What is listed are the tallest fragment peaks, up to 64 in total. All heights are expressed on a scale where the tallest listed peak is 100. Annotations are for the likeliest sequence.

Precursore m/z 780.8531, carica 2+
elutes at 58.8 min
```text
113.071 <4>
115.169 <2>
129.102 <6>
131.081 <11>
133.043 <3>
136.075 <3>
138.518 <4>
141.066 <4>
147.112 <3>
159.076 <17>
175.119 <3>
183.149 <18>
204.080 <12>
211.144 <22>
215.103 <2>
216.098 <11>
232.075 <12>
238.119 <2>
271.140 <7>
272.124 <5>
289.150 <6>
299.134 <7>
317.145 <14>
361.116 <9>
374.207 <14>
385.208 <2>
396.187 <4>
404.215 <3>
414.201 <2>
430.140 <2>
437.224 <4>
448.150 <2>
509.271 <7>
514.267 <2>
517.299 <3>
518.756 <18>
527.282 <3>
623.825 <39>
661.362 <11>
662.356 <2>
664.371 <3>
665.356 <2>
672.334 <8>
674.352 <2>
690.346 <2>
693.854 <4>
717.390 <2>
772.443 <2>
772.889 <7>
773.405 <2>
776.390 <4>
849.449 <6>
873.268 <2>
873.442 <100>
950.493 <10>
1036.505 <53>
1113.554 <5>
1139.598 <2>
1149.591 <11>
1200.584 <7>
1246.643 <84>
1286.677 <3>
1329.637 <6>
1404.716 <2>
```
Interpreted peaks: y1 (147.112); y3 (404.215); y4 (517.299); y5 (664.371); y7 (849.449); y8 (950.493); y9 (1113.554); y10 (1200.584); y11 (1329.637); b2 (232.075); b3 (361.116); b4 (448.150); y1-H2O (129.102); b4-H2O (430.140); a1 (133.043); a2 (204.080); imm. Y (136.075)
Proposed sequence: C[Carbamidomethyl]AESYTGQFLQEK (90%)
Modified residues: carbamidomethylation on C1
Molecular formula: C67H101N17O24S
Error: -0.6 ppm
Explained intensity: 15%
Bond coverage: 9 of 12
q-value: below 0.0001
Neutral mass: 1559.692 Da
Order taken from the database: C1-A2, G7-Q8, Q11-E12

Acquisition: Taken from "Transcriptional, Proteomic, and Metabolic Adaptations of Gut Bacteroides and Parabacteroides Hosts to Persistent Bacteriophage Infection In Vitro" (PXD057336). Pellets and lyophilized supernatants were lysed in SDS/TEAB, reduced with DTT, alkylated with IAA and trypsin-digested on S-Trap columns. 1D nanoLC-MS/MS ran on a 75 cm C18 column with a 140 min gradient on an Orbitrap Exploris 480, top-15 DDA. The sample was digested using trypsin. Which instrument and fragmentation? Orbitrap Exploris 480 and HCD.